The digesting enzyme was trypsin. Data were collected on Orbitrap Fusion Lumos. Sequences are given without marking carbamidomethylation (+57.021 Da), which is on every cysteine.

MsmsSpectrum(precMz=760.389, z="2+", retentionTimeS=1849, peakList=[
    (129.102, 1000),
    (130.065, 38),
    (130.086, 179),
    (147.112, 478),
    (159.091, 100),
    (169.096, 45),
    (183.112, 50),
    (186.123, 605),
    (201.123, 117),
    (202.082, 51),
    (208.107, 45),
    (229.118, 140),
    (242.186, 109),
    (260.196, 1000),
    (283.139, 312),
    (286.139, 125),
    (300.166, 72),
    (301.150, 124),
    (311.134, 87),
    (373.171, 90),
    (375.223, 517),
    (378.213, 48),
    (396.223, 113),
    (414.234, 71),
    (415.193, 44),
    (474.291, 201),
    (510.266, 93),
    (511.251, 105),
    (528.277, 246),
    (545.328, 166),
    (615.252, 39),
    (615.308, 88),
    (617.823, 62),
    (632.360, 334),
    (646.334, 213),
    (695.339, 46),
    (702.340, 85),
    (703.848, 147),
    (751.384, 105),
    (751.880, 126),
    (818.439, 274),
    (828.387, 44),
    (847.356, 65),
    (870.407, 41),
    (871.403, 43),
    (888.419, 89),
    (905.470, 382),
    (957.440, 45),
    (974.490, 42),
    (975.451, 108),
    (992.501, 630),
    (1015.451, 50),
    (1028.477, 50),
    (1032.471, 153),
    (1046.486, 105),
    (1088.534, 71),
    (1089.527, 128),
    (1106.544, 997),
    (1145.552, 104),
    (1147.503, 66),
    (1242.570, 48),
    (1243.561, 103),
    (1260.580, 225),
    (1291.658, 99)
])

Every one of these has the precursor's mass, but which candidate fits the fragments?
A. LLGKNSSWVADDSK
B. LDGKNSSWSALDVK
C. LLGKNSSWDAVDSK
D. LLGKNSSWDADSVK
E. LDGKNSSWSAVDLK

The answer is E. The matched b and y ions number 2 for A, 21 for B, 2 for C, 2 for D and 25 for E.

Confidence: 99%
Fragment annotation: 147.112 y1; 260.196 y2; 375.223 y3; 474.291 y4; 545.328 y5; 632.360 y6; 818.439 y7; 905.470 y8; 992.501 y9; 1106.544 y10; 617.823 y11++; 1291.658 y12; 646.334 y12++; 703.848 y13++; 229.118 b2; 286.139 b3; 414.234 b4; 528.277 b5; 615.308 b6; 702.340 b7; 888.419 b8; 975.451 b9; 1046.486 b10; 1145.552 b11; 1260.580 b12; 129.102 y1-H2O; 130.086 y1-NH3; 242.186 y2-H2O; 974.490 y9-H2O; 1088.534 y10-H2O; 1089.527 y10-NH3; 695.339 y13-NH3++; 396.223 b4-H2O; 510.266 b5-H2O; 511.251 b5-NH3; 870.407 b8-H2O; 957.440 b9-H2O; 1028.477 b10-H2O; 1242.570 b12-H2O; 1243.561 b12-NH3; 201.123 a2; 751.384 precursor-H2O++; 751.880 precursor-NH3++; 186.123 internal GK; 202.082 internal NS; 300.166 internal GKN; 301.150 internal DGK; 373.171 internal SAVD; 415.193 internal DGKN; 159.091 immonium W; 871.403 b8-H2O 13C